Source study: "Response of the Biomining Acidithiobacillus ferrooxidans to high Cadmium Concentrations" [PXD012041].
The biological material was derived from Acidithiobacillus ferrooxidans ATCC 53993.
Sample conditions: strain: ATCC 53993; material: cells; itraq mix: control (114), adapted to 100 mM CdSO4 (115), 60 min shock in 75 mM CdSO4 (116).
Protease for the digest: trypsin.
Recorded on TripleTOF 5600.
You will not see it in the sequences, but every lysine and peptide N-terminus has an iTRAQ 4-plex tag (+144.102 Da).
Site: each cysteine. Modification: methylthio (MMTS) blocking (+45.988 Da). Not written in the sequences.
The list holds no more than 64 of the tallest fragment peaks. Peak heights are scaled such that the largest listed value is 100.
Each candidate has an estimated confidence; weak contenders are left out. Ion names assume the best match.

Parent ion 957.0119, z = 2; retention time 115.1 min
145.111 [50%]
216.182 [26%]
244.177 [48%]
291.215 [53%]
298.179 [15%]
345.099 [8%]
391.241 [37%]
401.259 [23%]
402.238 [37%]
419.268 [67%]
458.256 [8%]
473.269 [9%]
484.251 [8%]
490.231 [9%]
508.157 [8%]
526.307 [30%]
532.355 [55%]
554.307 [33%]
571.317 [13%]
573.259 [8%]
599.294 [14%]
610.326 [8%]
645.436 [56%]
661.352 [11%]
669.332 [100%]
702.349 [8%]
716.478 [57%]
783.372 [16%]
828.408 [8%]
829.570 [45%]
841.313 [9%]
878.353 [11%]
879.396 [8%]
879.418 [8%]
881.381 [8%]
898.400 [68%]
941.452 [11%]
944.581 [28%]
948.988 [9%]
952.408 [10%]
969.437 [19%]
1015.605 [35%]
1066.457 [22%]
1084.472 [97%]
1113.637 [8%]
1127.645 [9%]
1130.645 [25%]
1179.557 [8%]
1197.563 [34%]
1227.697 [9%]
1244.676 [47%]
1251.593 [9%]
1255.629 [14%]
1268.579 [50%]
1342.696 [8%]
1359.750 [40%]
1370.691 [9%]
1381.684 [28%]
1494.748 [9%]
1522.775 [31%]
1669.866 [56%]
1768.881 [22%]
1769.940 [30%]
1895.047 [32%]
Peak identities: 291.215 (y1 +K), 419.268 (y2 +Q), 532.355 (y3 +I), 645.436 (y4 +L), 716.478 (y5 +A), 829.570 (y6 +L), 944.581 (y7 +D), 1015.605 (y8 +A), 1130.645 (y9 +D), 1244.676 (y10 +N), 1359.750 (y11 +D), 1522.775 (y12 +Y), 1669.866 (y13 +F), 244.177 (b1 +V), 391.241 (b2 +F), 554.307 (b3 +Y), 669.332 (b4 +D), 783.372 (b5 +N), 898.400 (b6 +D), 969.437 (b7 +A), 1084.472 (b8 +D), 1197.563 (b9 +L), 1268.579 (b10 +A), 1381.684 (b11 +L), 1494.748 (b12 +I), 401.259 (y2-H2O), 402.238 (y2-NH3), 1113.637 (y9-NH3), 1342.696 (y11-NH3), 881.381 (b6-NH3), 952.408 (b7-NH3), 1066.457 (b8-H2O), 1179.557 (b9-H2O), 216.182 (a1), 526.307 (a3), 345.099 (int. DND)
Peptide matches:
1. VFYDNDADLALIQK (prob. 99%)
Modifications: only the fixed ones
Formula: C82[13C]6H137N19[15N]2O26
Theoretical neutral mass: 1912.0186 Da
Precursor error: -4.9 ppm
Explained intensity: 78%
Cleavages seen: 13 of 13
Protein's organism: Acidithiobacillus ferrooxidans
Neutral mass: 1912.009 Da
Order not shown by the fragments: none